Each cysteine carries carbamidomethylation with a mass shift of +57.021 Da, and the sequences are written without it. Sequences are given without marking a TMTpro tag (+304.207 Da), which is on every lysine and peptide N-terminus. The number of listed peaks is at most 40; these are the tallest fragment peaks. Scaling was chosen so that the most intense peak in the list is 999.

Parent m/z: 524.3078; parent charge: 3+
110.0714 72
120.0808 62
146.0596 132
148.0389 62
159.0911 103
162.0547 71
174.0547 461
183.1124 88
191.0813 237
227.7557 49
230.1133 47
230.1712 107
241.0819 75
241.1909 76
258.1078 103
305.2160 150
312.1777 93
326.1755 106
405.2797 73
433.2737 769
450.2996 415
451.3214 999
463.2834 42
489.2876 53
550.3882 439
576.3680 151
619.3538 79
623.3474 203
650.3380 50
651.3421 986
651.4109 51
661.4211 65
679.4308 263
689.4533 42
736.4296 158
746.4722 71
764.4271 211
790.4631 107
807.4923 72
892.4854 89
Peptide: QW(+31.99)LQEVK
Confidence in the match: high
Modifications: dioxidation on W2 | Share of listed intensity explained: 65% | Backbone bonds with an ion: 6 of 6 | Protein match: Aspartate aminotransferase, mitochondrial (GOT2, P00505) | Protein positions: 339-345 | Protein's organism: Homo sapiens
Ions assigned:
451.3214  y1
550.3882  y2
679.4308  y3
807.4923  y4
433.2737  b1
651.3421  b2
764.4271  b3
892.4854  b4
661.4211  y3-18
790.4631  y4-17
405.2797  a1
623.3474  a2
736.4296  a3
230.1133  int. QE-28
258.1078  int. QE
159.0911  W immonium
305.2160  intact tag

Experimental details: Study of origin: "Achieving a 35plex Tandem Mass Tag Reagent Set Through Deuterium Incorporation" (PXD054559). This sample is of Homo sapiens origin. Experimental condition: material: cells. Digestion: trypsin. Spectra were acquired by HCD fragmentation.